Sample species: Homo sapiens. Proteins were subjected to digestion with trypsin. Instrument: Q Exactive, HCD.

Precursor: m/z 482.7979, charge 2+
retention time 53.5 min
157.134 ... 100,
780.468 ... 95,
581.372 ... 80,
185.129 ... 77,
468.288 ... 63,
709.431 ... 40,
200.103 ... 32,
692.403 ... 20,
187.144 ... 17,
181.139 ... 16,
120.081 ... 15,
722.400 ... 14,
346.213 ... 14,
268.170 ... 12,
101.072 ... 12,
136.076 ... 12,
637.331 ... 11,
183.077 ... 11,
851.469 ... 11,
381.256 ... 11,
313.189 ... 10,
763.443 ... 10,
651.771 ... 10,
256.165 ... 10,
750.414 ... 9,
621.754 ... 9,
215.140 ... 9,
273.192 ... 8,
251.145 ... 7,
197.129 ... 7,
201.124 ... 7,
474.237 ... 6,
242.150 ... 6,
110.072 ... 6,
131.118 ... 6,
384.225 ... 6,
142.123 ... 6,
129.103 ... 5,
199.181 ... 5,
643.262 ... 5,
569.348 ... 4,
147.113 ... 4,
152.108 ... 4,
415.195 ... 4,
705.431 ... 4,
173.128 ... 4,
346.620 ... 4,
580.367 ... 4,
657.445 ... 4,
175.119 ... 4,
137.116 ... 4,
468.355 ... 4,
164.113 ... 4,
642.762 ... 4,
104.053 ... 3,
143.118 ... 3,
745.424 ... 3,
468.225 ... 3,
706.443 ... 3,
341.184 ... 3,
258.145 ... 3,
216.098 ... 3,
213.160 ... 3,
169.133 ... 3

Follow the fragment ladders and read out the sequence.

A neutral mass of 963.581 Da follows from the precursor at m/z 482.7979 with charge 2+.

y series, C-terminal end first, starting from the mass of water plus a proton (19.018):
y1 181.139: +162.121 = R(+6.02)
y2 268.170: +87.031 = S
y3 381.256: +113.086 = L/I
y4 468.288: +87.032 = S
y5 581.372: +113.084 = L/I
y6 709.431: +128.059 = Q
y7 780.468: +71.037 = A
From the last y ion to the whole peptide (MH+): 184.12 = a gap that fits A + L/I (order open)

b ladder, starting at 1.007 for a proton, read from the N-terminus:
b2 185.129: +184.122 = a gap that fits A + L/I (order open)
b3 256.165: +71.036 = A
b4 384.225: +128.060 = Q

Together the steps give [gap 184.122]AQLSLSR(+6), with each open stretch written as its mass. Any L could be I.

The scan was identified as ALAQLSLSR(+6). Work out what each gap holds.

184.122 = AL (calculated 184.121)
Peptide mass: 963.581 Da (calculated).

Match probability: 99%
Interpreted peaks: a2 157.134; y7 780.468; y5 581.372; b2 185.129; y4 468.288; y6 709.431; AQ internal 200.103; y6-NH3 692.403; y1 181.139; y6-H2O++ 346.213; y2 268.170; imm(Q) 101.072; y3 381.256; LAQ internal 313.189; y7-NH3 763.443; b3 256.165; y2-NH3 251.145; LS internal 201.124; QL internal 242.150; b4 384.225; LS-CO internal 173.128; y1-NH3 164.113